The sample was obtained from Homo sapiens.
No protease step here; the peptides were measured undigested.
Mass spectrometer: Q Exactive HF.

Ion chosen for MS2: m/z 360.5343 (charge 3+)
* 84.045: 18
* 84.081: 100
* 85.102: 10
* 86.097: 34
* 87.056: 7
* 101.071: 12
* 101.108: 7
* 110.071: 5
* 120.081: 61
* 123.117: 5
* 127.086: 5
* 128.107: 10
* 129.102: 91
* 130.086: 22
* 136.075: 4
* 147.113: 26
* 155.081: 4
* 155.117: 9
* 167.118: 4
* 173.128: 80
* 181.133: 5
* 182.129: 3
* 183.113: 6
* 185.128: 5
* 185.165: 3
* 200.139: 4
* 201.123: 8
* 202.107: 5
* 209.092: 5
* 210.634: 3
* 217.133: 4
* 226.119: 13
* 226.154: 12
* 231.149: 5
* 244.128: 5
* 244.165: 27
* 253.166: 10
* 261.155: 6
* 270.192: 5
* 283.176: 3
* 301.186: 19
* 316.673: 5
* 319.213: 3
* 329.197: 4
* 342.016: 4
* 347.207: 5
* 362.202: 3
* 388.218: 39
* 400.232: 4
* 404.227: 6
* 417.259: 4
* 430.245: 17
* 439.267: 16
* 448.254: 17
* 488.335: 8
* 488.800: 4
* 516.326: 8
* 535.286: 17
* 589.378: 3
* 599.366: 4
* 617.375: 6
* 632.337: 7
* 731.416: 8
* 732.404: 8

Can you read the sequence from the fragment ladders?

Precursor (3+) at m/z 360.5343: neutral mass 1078.581 Da.

From the C-terminus, the y series, with water plus one proton (19.018) as its origin:
y1 147.113: +128.095 = K
y2 244.165: +97.052 = P
y3 301.186: +57.021 = G
y4 388.218: +87.032 = S
y5 535.286: +147.068 = F
y6 632.337: +97.051 = P
Last y ion to whole peptide (MH+): 447.25 = a stretch of undetermined residues

b ladder, read from the N-terminal end, beginning with a proton (1.007):
b2 200.139: +199.132 = a mass that would fit A + K
b3 347.207: +147.068 = F
b4 448.254: +101.047 = T

These singly charged ions give only part of the sequence: <gap 199.132>FTPFSGPK.

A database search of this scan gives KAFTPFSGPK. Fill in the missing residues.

199.132 = KA (calculated 199.132)
Calculated mass 1078.581 Da; observed 1078.581 Da.

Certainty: near certain
Fragment ions: 147.113 (y1); 244.165 (y2); 301.186 (y3); 388.218 (y4); 535.286 (y5); 632.337 (y6); 316.673 (y6^2); 200.139 (b2); 347.207 (b3); 448.254 (b4); 129.102 (y1-18); 130.086 (y1-17); 226.154 (y2-18); 283.176 (y3-18); 182.129 (b2-18); 183.113 (b2-17); 329.197 (b3-18); 430.245 (b4-18); 101.108 (a1); 319.213 (a3); 84.081 (imm. K-17); 120.081 (imm. F)